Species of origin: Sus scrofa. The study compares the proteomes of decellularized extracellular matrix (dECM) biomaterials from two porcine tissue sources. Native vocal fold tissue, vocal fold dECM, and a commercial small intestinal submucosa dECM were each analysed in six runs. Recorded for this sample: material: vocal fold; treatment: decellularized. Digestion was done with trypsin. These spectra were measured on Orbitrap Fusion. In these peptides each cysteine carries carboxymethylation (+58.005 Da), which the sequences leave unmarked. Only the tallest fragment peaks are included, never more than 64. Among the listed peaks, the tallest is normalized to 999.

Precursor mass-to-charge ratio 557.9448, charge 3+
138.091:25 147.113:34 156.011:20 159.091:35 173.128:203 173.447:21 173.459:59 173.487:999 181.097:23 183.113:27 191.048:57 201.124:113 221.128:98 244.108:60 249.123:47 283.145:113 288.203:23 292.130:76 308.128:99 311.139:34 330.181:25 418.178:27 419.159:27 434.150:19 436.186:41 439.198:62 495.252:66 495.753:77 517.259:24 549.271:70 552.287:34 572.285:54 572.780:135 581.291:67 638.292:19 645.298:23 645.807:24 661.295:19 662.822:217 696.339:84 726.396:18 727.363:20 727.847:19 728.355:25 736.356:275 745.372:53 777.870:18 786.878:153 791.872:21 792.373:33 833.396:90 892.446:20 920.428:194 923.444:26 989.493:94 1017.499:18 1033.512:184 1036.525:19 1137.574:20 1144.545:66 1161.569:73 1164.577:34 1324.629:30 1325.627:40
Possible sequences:
* VTFYQLSHFLQCK [almost certain]
Mass error: -0.1 ppm
Intensity explained: 59%
Ion assignments:
m/z 736.356: y11++
m/z 662.822: y10++
m/z 173.128: a2
m/z 920.428: y7
m/z 1033.512: y8
m/z 786.878: y12++
m/z 572.780: y9-NH3++
m/z 201.124: b2
m/z 283.145: int FY-CO
m/z 308.128: y2
m/z 221.128: int TF-CO
m/z 833.396: y6
m/z 696.339: y5
m/z 292.130: int YQ
m/z 1161.569: y9
m/z 549.271: y4
m/z 581.291: y9++
m/z 1144.545: y9-NH3
m/z 439.198: int FYQ
m/z 572.285: y9-H2O++
m/z 249.123: int TF
m/z 436.186: y3
m/z 1325.627: y10 M+1
m/z 311.139: int FY
m/z 147.113: y1
m/z 1324.629: y10
m/z 183.113: b2-H2O
m/z 419.159: y3-NH3
m/z 418.178: y3-H2O
m/z 728.355: y11-NH3++ M+1
m/z 330.181: b3-H2O
m/z 517.259: y8++
m/z 727.847: y11-NH3++
m/z 777.870: y12-H2O++